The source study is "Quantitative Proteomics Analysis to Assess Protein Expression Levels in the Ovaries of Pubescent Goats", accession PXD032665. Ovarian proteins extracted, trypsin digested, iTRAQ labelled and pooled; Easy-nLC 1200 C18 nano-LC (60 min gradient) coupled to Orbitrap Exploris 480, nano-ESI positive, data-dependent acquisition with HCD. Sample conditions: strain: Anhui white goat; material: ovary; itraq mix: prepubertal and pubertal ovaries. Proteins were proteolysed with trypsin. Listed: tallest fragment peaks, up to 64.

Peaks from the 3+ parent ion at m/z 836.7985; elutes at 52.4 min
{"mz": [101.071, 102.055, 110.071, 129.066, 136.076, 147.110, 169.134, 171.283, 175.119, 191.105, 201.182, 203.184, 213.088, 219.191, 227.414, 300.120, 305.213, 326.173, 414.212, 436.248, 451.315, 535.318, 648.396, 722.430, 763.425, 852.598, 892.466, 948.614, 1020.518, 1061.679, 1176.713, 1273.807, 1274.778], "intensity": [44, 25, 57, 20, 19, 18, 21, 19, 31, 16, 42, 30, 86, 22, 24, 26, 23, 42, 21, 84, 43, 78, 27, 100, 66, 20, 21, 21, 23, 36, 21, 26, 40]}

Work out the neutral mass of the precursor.
That works out to 2507.374 Da: (m/z − 1.00728) × 3.

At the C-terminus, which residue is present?
R (arginine).

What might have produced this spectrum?
[iTRAQ8plex]-MVIDEQQSPDIILPIHSLR
Probability correct: 99%
Competing matches: none

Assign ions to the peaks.
101.071,immonium Q
102.055,immonium E
110.071,immonium H
175.119,y1
305.213,whole tag
436.248,b1
535.318,b2
648.396,b3
722.430,y6
763.425,b4
892.466,b5
948.614,y8
1020.518,b6
1061.679,y9
1176.713,y10

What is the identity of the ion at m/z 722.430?
The ion y6 gives the peak at m/z 722.430; it corresponds to the last 6 residues (PIHSLR), charge 1+.

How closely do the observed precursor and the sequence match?
Calc. m/z 836.7981, error +0.5 ppm.

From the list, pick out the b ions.
b1, b2, b3, b4, b5 and b6.

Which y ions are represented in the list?
y1, y6, y8, y9 and y10.